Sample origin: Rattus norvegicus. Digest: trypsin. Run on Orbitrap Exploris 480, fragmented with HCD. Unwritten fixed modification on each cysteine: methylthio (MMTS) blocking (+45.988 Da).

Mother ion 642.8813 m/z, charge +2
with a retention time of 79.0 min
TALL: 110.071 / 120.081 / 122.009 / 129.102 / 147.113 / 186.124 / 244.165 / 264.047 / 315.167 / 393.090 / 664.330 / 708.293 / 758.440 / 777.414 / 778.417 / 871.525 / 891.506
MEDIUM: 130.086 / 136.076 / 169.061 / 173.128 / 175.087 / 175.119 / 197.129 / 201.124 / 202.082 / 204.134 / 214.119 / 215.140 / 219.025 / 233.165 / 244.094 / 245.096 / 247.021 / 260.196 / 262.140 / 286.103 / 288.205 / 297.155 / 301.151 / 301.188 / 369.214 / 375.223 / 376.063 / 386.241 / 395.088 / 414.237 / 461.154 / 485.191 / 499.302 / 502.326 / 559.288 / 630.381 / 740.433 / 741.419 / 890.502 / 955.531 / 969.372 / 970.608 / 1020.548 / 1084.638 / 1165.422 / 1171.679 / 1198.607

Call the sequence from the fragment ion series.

Precursor record: m/z 642.8813 | charge 2+ | neutral mass 1283.748 Da.

y ladder from the C-terminus, baseline water + proton = 19.018:
y1 147.113: +128.095 = K
y2 260.196: +113.083 = L/I
y4 502.326: +242.130 = a mass that would fit E + L/I, or K + N
y5 630.381: +128.055 = Q
y6 758.440: +128.059 = Q
y7 871.525: +113.085 = L/I
y8 970.608: +99.083 = V
y9 1084.638: +114.030 = N
y10 1171.679: +87.041 = S
From the end of the y ladder to the whole peptide (MH+): 113.08 = L/I

For the b series, read from the N-terminus and start from a proton (1.007):
b2 201.124: +200.117 = a mass that would fit L/I + S, or T + V
b3 315.167: +114.043 = N
b4 414.237: +99.070 = V

Partial sequence: LSNVLQQ(242.130 Da)LK. Each L may be isoleucine.

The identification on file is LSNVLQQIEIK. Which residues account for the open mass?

IE accounts for the 242.130 gap (calc. 242.127).
Its calculated mass is 1283.745 Da, and the precursor gives 1283.748.

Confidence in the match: 99%
Peak identities:
m/z 129.102: y1-18
m/z 130.086: y1-17
m/z 147.113: y1
m/z 173.128: a2
m/z 201.124: b2
m/z 260.196: y2
m/z 297.155: b3-18
m/z 301.151: internal SNV
m/z 315.167: b3
m/z 386.241: a4
m/z 414.237: b4
m/z 502.326: y4
m/z 630.381: y5
m/z 740.433: y6-18
m/z 741.419: y6-17
m/z 758.440: y6
m/z 871.525: y7
m/z 970.608: y8
m/z 1084.638: y9
m/z 1171.679: y10